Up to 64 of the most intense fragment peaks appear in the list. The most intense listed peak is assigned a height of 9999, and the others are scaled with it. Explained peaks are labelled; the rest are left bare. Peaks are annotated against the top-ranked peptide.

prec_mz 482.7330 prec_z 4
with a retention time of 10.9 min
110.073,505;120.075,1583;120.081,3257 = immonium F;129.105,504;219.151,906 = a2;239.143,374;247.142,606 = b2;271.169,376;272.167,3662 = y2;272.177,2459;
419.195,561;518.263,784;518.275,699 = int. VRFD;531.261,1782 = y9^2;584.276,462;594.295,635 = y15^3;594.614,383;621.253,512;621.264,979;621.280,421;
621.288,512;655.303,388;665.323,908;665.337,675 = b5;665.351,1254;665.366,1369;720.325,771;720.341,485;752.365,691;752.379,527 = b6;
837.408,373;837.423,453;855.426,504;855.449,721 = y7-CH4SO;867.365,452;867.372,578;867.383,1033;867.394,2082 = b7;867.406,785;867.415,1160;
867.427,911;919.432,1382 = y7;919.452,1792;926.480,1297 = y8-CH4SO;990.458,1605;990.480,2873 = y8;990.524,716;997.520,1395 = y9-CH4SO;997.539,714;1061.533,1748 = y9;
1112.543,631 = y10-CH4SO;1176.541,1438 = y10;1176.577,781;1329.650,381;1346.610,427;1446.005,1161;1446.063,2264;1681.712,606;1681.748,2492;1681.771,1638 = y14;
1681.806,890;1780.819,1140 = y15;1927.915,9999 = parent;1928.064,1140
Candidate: FVRFDSDAASQRM[+15.9949]EPR
Confidence: high, 99%
Modifications: oxidation on M13
Matched intensity: 51%
Bonds covered: 8 of 15
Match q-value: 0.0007
From protein: HLA class I histocompatibility antigen, A alpha chain (HLA-A, P04439)
Location: 57-72
Protein's organism: Homo sapiens
Measured neutral mass: 1926.903 Da

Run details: The sample was taken from Homo sapiens. Sample details: run type: fraction series; strain: IHW09031; material: HLA-homozygous B lymphoblastoid cells; medium: RPMI with 15% fetal bovine serum and sodium pyruvate; extract: HLA-DQ-bound peptides (SPVL3 antibody affinity eluate); fraction: RP-HPLC fraction 19. Was there a digestion step? No, the peptides were measured without protease treatment. Note that the instrument was TripleTOF 5600.